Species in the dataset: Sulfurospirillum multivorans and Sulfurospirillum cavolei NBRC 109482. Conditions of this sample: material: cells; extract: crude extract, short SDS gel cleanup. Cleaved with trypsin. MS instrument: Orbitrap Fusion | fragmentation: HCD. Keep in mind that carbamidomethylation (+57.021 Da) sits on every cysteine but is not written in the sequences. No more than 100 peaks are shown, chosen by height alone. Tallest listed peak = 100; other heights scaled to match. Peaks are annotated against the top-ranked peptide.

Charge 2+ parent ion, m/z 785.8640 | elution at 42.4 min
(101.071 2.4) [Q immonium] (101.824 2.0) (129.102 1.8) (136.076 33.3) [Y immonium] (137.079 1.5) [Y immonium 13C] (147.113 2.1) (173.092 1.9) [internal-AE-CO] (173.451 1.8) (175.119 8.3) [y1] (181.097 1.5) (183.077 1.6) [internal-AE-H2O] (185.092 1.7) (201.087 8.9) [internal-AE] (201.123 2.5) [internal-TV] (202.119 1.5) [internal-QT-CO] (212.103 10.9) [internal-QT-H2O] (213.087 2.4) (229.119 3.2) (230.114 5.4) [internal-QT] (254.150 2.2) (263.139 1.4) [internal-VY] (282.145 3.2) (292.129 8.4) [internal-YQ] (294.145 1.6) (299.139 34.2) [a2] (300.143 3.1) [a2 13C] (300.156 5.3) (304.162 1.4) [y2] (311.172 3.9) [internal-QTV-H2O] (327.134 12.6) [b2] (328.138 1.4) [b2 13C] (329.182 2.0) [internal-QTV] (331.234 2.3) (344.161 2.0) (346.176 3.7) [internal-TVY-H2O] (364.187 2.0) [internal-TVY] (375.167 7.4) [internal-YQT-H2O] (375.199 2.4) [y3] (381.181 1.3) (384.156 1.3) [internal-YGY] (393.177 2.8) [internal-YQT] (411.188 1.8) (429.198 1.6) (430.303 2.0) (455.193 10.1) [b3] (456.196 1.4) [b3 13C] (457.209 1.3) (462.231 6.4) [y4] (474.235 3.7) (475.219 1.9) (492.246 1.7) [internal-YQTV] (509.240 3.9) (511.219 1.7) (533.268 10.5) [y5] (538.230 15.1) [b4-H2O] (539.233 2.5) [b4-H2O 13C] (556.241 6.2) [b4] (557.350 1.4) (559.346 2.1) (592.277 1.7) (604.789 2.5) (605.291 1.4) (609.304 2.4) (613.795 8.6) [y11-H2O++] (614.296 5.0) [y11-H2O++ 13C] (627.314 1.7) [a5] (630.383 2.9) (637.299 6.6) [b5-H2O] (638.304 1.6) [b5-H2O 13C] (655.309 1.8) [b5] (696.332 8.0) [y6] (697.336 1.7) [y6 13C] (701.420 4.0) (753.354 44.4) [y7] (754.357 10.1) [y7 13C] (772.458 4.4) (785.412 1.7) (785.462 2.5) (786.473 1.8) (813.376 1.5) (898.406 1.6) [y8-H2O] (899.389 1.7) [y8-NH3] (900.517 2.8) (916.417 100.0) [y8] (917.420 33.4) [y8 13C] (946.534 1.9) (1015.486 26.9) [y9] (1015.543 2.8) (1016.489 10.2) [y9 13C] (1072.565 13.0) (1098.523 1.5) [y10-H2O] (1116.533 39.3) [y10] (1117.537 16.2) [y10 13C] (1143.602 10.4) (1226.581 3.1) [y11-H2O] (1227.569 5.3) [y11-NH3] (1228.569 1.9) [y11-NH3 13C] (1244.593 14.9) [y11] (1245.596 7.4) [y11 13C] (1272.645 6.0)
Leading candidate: YYQTVYGYASAER (0.99)
Elemental formula: C72H99N17O23
Mass error: +2.2 ppm
Intensity explained: 83%
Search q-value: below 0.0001